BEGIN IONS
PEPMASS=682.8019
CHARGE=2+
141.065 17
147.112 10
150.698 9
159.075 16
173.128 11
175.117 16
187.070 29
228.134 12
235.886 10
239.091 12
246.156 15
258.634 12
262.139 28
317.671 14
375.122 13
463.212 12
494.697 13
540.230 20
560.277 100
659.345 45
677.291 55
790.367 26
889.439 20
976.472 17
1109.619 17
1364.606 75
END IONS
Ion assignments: 147.112 y1 +K | 262.139 y2 +D | 540.230 y4 +YD | 677.291 y5 +H | 790.367 y6 +I | 889.439 y7 +V | 976.472 y8 +S | 187.070 b2 +GE | 159.075 a2
Hits:
#1 GEDSSVIHYDDK | near certain, 99%
PTMs: none
Molecular formula: C57H85N15O24
Theoretical neutral mass: 1363.5892 Da
Intensity explained: 35%
Bonds covered: 8 of 11
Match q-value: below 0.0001
From protein: Chromodomain-helicase-DNA-binding protein 4 (CHD4, Q14839)
Residues: 1241-1252
Organism: Homo sapiens
Neutral mass: 1363.589 Da
Peptide ends: one end was not made by the enzyme

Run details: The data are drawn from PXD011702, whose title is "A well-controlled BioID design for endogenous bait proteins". The specimen is from Homo sapiens. Recorded for this sample: strain: HCT116; material: cells; treatment: doxorubicin and biotin; dose: doxorubicin 1 µM; biotin 50 µM; time: 24 h; medium: McCoy's 5A with dialyzed FBS; extract: streptavidin enrichment of biotinylated proteins. The proteins underwent trypsin digestion. Instrument = Q Exactive. Fragment m/z values are singly charged equivalents where a charge could be assigned, and as recorded otherwise.